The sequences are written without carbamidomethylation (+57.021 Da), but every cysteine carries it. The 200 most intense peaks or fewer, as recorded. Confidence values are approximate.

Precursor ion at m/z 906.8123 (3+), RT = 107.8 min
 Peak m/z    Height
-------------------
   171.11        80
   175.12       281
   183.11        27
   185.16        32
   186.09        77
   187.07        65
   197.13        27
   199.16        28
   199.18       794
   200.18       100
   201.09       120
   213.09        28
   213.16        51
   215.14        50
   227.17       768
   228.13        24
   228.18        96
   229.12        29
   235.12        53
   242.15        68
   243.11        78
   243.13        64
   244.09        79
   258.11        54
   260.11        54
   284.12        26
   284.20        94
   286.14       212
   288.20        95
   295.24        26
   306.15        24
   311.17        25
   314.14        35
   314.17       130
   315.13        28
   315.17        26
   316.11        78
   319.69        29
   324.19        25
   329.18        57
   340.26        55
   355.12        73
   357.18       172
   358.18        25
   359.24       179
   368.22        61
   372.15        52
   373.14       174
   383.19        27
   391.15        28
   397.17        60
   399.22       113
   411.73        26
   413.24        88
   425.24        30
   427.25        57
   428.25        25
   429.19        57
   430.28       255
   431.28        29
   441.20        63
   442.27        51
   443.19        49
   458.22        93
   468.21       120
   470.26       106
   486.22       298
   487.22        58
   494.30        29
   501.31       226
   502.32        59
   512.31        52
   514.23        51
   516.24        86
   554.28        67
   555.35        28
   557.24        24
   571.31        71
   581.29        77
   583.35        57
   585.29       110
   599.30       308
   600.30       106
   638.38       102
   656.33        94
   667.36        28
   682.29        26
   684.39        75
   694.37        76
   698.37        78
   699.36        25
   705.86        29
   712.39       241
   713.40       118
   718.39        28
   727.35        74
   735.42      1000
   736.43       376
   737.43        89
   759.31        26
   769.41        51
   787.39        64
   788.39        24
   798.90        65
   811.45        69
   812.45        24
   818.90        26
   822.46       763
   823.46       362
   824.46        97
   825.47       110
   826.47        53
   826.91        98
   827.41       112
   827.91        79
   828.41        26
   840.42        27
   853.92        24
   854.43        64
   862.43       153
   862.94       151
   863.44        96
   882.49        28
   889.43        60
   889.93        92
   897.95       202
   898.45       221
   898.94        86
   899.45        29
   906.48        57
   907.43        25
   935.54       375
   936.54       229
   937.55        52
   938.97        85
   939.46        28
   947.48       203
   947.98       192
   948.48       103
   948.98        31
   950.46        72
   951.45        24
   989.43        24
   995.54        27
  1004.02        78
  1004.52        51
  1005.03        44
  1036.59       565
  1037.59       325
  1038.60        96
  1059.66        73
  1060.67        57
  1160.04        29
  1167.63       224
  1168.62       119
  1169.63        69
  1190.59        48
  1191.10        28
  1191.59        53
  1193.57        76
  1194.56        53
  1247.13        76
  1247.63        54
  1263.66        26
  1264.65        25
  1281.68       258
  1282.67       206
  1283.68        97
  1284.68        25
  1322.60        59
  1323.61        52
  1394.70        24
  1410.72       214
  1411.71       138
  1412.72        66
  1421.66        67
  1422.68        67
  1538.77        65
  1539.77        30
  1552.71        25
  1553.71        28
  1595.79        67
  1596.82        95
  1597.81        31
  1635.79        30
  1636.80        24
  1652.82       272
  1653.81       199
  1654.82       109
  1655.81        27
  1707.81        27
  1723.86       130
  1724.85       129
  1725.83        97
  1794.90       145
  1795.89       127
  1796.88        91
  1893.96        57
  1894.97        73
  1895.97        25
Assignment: ILLGDAEIVAAGGQENMTLSPHAAALR - near certain
Mods: none; Precursor mass error: -0.7 ppm; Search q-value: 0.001; Precursor neutral mass: 2717.415 Da; Order not shown by the fragments: G4-D5
Annotated peaks: 175.12 y1 +R; 288.20 y2 +L; 359.24 y3 +A; 430.28 y4 +A; 501.31 y5 +A; 319.69 y6²⁺ +H; 735.42 y7 +P; 368.22 y7²⁺; 822.46 y8 +S; 411.73 y8²⁺; 935.54 y9 +L; 1036.59 y10 +T; 1167.63 y11 +M; 1281.68 y12 +N; 1410.72 y13 +E; 705.86 y13²⁺; 1538.77 y14 +Q; 1595.79 y15 +G; 1652.82 y16 +G; 826.91 y16²⁺; 1723.86 y17 +A; 862.43 y17²⁺; 1794.90 y18 +A; 897.95 y18²⁺; 1893.96 y19 +V; 947.48 y19²⁺; 1004.02 y20²⁺ +I; 227.17 b2 +IL; 340.26 b3 +L; 512.31 b5 +GD; 583.35 b6 +A; 712.39 b7 +E; 825.47 b8 +I; 718.39 y7-NH3; 1263.66 y12-H2O; 1635.79 y16-NH3; 853.92 y17-NH3²⁺; 889.43 y18-NH3²⁺; 938.97 y19-NH3²⁺; 494.30 b5-H2O; 694.37 b7-H2O; 199.18 a2; 555.35 a6; 684.39 a7; 171.11 int(LG); 185.16 int(IV-CO); 186.09 int(GQ); 187.07 int(DA); 197.13 int(TL-H2O); 201.09 int(AE); 213.16 int(IV); 215.14 int(TL); 235.12 int(PH); 242.15 int(VAA); 243.11 int(GGQ); 243.13 int(EI); 244.09 int(EN); 258.11 int(QE); 284.20 int(LLG); 286.14 int(LGD); 306.15 int(PHA); 314.17 int(AEI); 315.13 int(GQE); 316.11 int(DAE); 357.18 int(LGDA); 372.15 int(QEN); 373.14 int(GDAE); 399.22 int(LLGD); 413.24 int(AEIV); 429.19 int(DAEI); 200.18 a2+i; 228.18 b2+i; 358.18 int(LGDA)+i; 431.28 y4+i; 502.32 y5+i; 713.40 b7+i; 736.43 y7+i; 737.43 y7+2i; 823.46 y8+i; 824.46 y8+2i; 826.47 b8+i; 827.41 y16²⁺+i; 827.91 y16²⁺+2i; 828.41 y16²⁺+3i; 862.94 y17²⁺+i; 863.44 y17²⁺+2i; 889.93 y18-NH3²⁺+i; 898.45 y18²⁺+i; 898.94 y18²⁺+2i; 899.45 y18²⁺+3i; 936.54 y9+i; 937.55 y9+2i; 947.98 y19²⁺+i; 948.48 y19²⁺+2i; 948.98 y19²⁺+3i; 1004.52 y20²⁺+i; 1037.59 y10+i; 1038.60 y10+2i; 1168.62 y11+i; 1169.63 y11+2i; 1539.77 y14+i; 1636.80 y16-NH3+i; 1653.81 y16+i; 1654.82 y16+2i; 1724.85 y17+i; 1795.89 y18+i; 1894.97 y19+i; 1895.97 y19+2i

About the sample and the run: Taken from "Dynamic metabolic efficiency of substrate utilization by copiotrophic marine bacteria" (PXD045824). Organisms in this study: Alteromonas macleodii and Ruegeria pomeroyi DSS-3. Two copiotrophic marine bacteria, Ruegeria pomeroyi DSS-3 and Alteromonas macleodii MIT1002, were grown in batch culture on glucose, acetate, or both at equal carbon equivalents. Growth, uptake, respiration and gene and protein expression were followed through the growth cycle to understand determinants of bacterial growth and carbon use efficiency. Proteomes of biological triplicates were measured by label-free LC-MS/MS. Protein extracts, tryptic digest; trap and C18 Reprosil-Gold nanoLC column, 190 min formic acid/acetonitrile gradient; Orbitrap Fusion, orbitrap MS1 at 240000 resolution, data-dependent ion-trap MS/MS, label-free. Recorded for this sample: strain: DSS-3; material: cells; medium: acetate. Digestion: trypsin. The instrument used was Orbitrap Fusion.